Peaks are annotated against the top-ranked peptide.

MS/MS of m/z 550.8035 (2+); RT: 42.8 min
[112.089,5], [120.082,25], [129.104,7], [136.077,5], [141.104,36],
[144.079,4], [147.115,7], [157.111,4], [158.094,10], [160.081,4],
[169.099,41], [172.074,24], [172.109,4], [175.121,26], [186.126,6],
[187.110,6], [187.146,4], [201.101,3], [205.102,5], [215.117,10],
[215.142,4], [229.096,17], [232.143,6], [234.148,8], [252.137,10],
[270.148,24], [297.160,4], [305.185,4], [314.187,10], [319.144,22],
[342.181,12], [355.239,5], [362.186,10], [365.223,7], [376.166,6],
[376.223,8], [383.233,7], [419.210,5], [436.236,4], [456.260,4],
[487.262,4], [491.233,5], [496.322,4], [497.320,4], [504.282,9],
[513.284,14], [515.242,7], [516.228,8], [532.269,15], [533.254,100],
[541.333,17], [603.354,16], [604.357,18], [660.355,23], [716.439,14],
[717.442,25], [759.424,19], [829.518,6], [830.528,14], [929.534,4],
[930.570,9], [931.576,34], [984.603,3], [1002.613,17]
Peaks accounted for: 175.121 (y1 +R); 456.260 (y4 +PSP); 513.284 (y5 +G); 660.355 (y6 +F); 759.424 (y7 +V); 929.534 (y9 +GI); 172.074 (b2 +(cam)-GG); 229.096 (b3 +G); 342.181 (b4 +I); 157.111 (y1-H2O); 158.094 (y1-NH3); 144.079 (a2); 201.101 (a3); 314.187 (a4); 112.089 (Imm-R-NH3); 120.082 (Imm-F)
Top candidate: (cam)-GGGIVFGPSPR
Match confidence: 0.70
Competing matches: none close

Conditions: Sample details: material: bacterial cells; medium: meat simulation medium; time: exponential growth phase. Peptides were produced with trypsin as the protease. Acquisition details: instrument Q Exactive HF-X, fragmentation HCD.